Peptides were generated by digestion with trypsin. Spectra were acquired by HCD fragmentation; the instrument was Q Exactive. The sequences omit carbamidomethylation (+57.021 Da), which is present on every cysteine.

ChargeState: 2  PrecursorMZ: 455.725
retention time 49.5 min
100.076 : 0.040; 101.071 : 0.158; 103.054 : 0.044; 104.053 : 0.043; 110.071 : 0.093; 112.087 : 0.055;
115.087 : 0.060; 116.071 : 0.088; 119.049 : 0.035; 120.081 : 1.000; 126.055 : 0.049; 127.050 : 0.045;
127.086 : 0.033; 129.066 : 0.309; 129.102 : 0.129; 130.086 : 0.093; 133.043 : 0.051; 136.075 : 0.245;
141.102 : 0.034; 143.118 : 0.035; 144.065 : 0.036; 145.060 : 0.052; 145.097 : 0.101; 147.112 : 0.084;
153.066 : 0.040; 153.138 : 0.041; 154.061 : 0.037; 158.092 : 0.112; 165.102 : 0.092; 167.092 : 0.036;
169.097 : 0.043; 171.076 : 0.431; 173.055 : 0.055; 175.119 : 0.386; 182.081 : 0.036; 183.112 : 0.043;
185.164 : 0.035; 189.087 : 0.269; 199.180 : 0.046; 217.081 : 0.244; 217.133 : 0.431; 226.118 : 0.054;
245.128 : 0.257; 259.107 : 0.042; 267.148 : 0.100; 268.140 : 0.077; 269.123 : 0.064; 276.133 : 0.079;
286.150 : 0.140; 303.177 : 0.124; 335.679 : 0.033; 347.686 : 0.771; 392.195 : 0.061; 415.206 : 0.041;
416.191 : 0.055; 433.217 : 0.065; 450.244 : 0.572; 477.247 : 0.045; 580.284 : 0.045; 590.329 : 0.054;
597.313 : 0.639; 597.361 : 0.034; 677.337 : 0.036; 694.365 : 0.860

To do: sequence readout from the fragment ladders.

Precursor m/z = 455.725, charge = 2+, neutral mass = 909.435 Da.

Reading from the C-terminal end, the y series starts at water plus a proton (19.018):
y1 175.119: +156.101 = R
y2 303.177: +128.058 = Q
y3 450.244: +147.067 = F
y4 597.313: +147.069 = F
y5 694.365: +97.052 = P
From the last y ion to the intact peptide (MH+): 216.08 = a mass that would fit D + T, or E + S

Reading, N- to C-terminus: [216.08 Da]PFFQR (unresolved stretches are given as masses).

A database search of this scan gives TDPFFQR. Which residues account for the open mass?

216.08 = TD (calculated 216.075)
Calculated mass 909.434 Da; observed 909.435 Da.

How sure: almost certain
Peak labels: 101.071 is Q immonium, 112.087 is R-NH3 immonium, 120.081 is F immonium, 158.092 is y1-NH3, 175.119 is y1, 189.087 is a2, 217.081 is b2, 217.133 is internal-PF-CO, 245.128 is internal-PF, 276.133 is internal-FQ, 286.150 is y2-NH3, 303.177 is y2, 347.686 is y5^2, 392.195 is internal-PFF, 433.217 is y3-NH3, 450.244 is y3, 580.284 is y4-NH3, 597.313 is y4, 677.337 is y5-NH3, 694.365 is y5